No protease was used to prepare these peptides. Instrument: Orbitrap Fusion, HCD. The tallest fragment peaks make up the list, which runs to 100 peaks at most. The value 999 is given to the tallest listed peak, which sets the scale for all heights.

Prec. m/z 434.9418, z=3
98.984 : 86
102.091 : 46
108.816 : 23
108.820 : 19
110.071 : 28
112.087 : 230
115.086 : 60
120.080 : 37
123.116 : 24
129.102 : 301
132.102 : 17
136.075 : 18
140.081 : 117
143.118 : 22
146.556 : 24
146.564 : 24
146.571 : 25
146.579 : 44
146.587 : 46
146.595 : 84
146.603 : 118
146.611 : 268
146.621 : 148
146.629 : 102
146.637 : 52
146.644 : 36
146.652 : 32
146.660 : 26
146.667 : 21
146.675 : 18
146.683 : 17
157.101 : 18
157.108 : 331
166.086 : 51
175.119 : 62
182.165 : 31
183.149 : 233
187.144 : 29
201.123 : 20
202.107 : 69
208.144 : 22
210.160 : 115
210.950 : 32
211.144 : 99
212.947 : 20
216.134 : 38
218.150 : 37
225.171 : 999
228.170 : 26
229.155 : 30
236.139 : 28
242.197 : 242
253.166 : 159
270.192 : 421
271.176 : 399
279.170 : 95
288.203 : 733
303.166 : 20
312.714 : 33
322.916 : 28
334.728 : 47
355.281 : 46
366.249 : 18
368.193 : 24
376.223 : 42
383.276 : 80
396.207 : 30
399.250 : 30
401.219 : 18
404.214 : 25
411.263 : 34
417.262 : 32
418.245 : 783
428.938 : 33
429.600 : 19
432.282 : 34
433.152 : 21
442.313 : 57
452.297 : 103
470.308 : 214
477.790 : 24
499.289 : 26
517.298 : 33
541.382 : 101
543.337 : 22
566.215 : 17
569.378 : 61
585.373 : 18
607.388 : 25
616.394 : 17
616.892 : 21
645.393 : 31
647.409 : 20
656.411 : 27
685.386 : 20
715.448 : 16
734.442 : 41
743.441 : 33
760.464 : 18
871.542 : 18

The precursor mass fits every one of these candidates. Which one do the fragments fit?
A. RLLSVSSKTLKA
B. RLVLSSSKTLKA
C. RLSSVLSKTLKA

It is A, RLLSVSSKTLKA. The b and y ion matches total 14 for A, 11 for B and 9 for C.

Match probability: 99%
Peaks accounted for: {"R-17 immonium": 112.087, "y2-17": 201.123, "y2": 218.150, "a2": 242.197, "b2-17": 253.166, "b2": 270.192, "a3": 355.281, "b3-17": 366.249, "b3": 383.276, "y8^2": 417.262, "precursor-18^3": 428.938, "y4": 432.282, "a4": 442.313, "b4-18": 452.297, "b4": 470.308, "b9-18^2": 477.790, "a5": 541.382, "b10^2": 543.337, "b5": 569.378, "b11^2": 607.388, "y6": 647.409, "b6": 656.411, "a7": 715.448, "y7": 734.442, "b7": 743.441, "b8": 871.542}